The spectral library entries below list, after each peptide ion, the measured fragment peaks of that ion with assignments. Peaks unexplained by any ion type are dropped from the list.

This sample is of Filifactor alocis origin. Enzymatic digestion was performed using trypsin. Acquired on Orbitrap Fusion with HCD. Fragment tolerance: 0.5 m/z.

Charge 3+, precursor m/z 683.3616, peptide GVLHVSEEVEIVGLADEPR
-----
757.3,10000 y7;
1079.4,7021 b10;
856.4,4758 y8;
1080.3,3481 b10 isotope;
758.3,3313 y7 isotope;
540.3,3086 b10++;
587.4,3008 y5;
1192.5,2976 b11;
851.4,2949 b8;
950.4,2573 b9;
272.1,2441 y2;
401.1,1793 y3;
506.3,1760 b5;
1193.4,1475 b11 isotope;
516.1,1456 y4;
857.3,1151 y8 isotope;
700.4,953 y6;
428.9,930 y8++;
969.5,890 y9;
475.8,857 b9++;
674.8,807 b13++;
596.9,764 b11++;
1348.5,738 b13;
932.5,678 b9-H2O;
517.2,676 y4 isotope;
498.1,610 y4-H2O;
951.3,573 b9 isotope
-----
Est. probability: 99%

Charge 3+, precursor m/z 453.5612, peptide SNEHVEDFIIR
-----
288.1,10000 y2;
401.2,6143 y3;
175.1,4192 y1;
891.4,3987 y7;
548.2,3606 y4;
793.2,2690 b7-H2O;
792.3,2510 y6;
157.0,2230 y1-H2O;
811.2,1996 b7;
402.2,1586 y3 isotope;
514.7,1500 y8++;
468.1,1411 b4;
892.4,1090 y7 isotope;
812.3,1043 b7 isotope;
696.3,881 b6
-----
Est. probability: 99%

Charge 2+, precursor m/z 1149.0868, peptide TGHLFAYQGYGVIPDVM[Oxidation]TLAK
-----
890.5,10000 y8;
1407.6,9420 b13;
627.3,6446 b6;
1138.4,5539 b10;
790.3,5454 b7;
296.1,5280 b3;
409.1,4921 b4;
1003.5,4521 y9;
1408.6,4329 b13 isotope;
556.3,4061 b5;
1294.5,4045 b12;
1159.5,3532 y11;
891.4,3349 y8 isotope;
1379.7,3311 y13;
918.4,3203 b8;
975.3,3056 b9;
791.4,2771 b7 isotope;
1195.5,2396 b11;
1380.6,2390 y13 isotope;
432.4,2311 y4;
1670.7,2157 y15;
678.5,2153 y6;
1295.5,1745 b12 isotope;
1004.5,1603 y9 isotope;
1139.6,1530 b10 isotope;
919.5,1519 b8 isotope;
793.3,1515 y7;
628.4,1469 b6 isotope;
1160.6,1461 y11 isotope;
1741.8,1430 y16;
579.2,1393 y5;
1266.5,1304 a12;
609.2,1277 b6-H2O;
1070.4,1196 y19++;
147.1,1119 y1;
901.3,1095 b8-NH3;
1671.7,1093 y15 isotope
-----
Est. probability: 99%

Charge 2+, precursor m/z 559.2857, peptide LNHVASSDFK
-----
294.2,10000 y2;
365.1,8745 b3;
445.7,7085 y8++;
654.2,6919 y6;
550.5,6182 precursor-H2O++;
753.4,6138 y7;
824.3,4922 b8;
147.1,4641 y1;
873.4,2852 y8-NH3;
464.2,2722 b4;
655.2,2439 y6 isotope;
502.8,2036 y9++;
754.4,2028 y7 isotope;
890.4,1963 y8;
409.1,1469 y3;
874.5,1451 y8-NH3 isotope;
496.2,1387 y4;
583.1,1172 y5
-----
Est. probability: 99%

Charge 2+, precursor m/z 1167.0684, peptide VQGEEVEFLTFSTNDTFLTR
-----
1302.5,10000 y11;
1054.4,8511 y9;
1303.6,8345 y11 isotope;
1201.5,5757 y10;
1415.6,5308 y12;
1055.4,4280 y9 isotope;
1416.6,3591 y12 isotope;
1563.6,3452 b14-H2O;
1562.6,2888 y13;
1691.7,2407 y14;
228.1,2273 b2;
1692.7,2267 y14 isotope;
637.3,2266 y5;
967.4,2203 y8;
543.2,1982 b5;
1202.5,1869 y10 isotope;
175.1,1549 y1;
526.3,1532 b5-NH3;
414.1,1313 b4;
866.5,1299 y7;
389.2,1288 y3;
918.5,1153 b8;
642.2,1125 b6;
752.3,1001 y6;
525.2,933 b5-H2O;
1115.4,914 b10-NH3;
638.2,911 y5 isotope;
1790.7,900 y15;
211.1,872 b2-NH3;
771.3,845 b7;
968.4,804 y8 isotope;
276.1,732 y2;
515.3,699 a5;
1158.8,696 precursor-NH3++
-----
Est. probability: 99%